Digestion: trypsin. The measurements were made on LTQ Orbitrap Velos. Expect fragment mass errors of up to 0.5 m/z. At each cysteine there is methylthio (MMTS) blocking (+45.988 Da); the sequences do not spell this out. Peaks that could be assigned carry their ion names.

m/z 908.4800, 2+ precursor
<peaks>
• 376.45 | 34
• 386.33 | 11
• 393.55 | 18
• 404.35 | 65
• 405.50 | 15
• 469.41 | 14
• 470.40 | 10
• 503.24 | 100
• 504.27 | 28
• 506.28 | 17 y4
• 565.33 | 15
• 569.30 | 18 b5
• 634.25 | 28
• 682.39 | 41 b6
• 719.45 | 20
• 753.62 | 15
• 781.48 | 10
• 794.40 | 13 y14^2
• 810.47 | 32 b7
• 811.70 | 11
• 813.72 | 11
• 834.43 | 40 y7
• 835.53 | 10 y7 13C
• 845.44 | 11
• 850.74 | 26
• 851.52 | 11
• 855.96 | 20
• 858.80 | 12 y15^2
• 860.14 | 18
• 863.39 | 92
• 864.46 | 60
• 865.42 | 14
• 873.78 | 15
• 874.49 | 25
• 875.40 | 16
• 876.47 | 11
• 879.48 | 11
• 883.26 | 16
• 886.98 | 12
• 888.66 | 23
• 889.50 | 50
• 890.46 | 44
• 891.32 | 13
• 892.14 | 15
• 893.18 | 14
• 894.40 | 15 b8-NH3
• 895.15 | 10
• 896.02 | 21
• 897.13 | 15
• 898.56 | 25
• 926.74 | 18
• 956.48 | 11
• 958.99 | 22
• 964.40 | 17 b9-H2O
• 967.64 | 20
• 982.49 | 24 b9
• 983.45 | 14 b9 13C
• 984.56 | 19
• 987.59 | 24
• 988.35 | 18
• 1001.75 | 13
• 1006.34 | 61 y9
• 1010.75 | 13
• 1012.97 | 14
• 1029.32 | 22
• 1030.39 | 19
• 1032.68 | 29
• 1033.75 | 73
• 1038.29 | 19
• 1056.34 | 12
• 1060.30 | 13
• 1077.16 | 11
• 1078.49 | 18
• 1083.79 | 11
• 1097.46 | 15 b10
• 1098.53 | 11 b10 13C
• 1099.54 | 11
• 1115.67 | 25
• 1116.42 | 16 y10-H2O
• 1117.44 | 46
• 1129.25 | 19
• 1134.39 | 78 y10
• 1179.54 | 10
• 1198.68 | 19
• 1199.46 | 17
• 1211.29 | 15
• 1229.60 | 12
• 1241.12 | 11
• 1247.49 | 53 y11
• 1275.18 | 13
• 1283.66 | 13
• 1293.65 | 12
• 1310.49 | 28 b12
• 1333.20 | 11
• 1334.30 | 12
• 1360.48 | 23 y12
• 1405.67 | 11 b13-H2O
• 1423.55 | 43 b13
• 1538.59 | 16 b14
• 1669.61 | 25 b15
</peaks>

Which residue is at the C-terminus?
That is lysine (K).

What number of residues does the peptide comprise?
A total of 16 residues.

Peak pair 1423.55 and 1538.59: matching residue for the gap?
Delta = 115.04; match: aspartate (D) (residue mass 115.03).

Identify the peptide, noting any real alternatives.
VEQVLIQTADNVLDMK
ID confidence: very high

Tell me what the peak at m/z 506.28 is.
What appears at m/z 506.28 is y4, namely the last 4 residues (LDMK), charge 1+.

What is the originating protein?
Paramyosin (BEMITA_LOCUS8435, A0A9P0ADU8), residues 324 to 339.